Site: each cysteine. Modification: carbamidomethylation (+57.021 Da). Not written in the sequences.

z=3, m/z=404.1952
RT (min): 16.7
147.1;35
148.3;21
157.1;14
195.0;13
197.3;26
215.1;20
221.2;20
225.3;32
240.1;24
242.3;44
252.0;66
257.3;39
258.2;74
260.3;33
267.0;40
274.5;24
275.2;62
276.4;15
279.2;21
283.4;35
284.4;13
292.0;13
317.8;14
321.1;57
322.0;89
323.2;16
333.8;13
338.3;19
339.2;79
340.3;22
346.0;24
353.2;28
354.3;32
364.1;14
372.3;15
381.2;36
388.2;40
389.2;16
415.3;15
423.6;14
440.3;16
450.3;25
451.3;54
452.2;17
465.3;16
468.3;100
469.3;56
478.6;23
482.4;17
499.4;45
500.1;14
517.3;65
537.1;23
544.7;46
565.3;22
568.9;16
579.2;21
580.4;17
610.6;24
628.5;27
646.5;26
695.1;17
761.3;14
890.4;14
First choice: SNHEPEEIQK (99%)
PTMs: none | Elemental formula: C50H79N15O20 | Theoretical neutral mass: 1209.5626 Da | From protein: MACPF domain-containing protein NSL1 (NSL1, Q9SGN6) | Location: 200-209 | Protein's organism: Arabidopsis thaliana | Observed mass: 1209.564 Da | Order not fixed by the main ion series: S1-H3
Annotated peaks:
147.1,y1+
275.2,y2+
388.2,y3+
517.3,y4+
646.5,y5+
372.3,y6++
339.2,b3+
468.3,b4+
565.3,b5+
283.4,b5++
257.3,y2-H2O+

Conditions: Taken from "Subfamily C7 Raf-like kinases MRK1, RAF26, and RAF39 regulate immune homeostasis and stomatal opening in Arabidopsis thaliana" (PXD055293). Derived from Arabidopsis thaliana. The proteins had been digested by trypsin. The instrument was Orbitrap Fusion. Fragments were measured at unit resolution, so match them within 0.5 m/z.